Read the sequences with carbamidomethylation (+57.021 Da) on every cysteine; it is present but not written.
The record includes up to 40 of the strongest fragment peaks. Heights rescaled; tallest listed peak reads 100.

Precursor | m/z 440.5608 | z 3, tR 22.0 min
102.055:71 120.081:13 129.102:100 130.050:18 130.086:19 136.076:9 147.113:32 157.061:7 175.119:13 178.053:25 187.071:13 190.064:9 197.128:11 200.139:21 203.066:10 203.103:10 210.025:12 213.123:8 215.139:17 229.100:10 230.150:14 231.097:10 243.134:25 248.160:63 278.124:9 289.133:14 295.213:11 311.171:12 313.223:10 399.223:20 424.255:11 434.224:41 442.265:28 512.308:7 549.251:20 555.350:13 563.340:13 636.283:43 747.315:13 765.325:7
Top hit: AKIEIESDGETK, 0.99
Elemental formula: C55H94N14O23; Theoretical neutral mass: 1318.6616 Da; Mass error: -0.8 ppm; Explained intensity: 75%; Bond coverage: 9 of 11; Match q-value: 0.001; Residues the ladder does not order: A1-K2, G9-E10
Peak annotations: y1-18 = 129.102; immonium E = 102.055; y2 = 248.160; y6 = 636.283; y4 = 434.224; y1 = 147.113; b4 = 442.265; int. IE = 243.134; b2 = 200.139; y5 = 549.251; y1-17 = 130.086; int. IE-28 = 215.139; y2-18 = 230.150; int. GE = 187.071; y7-18 = 747.315; b5 = 555.350; b4-18 = 424.255; b3-18 = 295.213; b3 = 313.223; int. ET-28 = 203.103; int. ET = 231.097; int. SD = 203.066; b4-17(2+) = 213.123; y7 = 765.325

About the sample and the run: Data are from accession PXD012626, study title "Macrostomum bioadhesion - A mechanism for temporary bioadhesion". Organism(s): Macrostomum lignano. Conditions of this sample: strain: DV1; material: adhesive footprints. Proteins were subjected to digestion with trypsin. MS2 spectra: HCD, acquired on Q Exactive.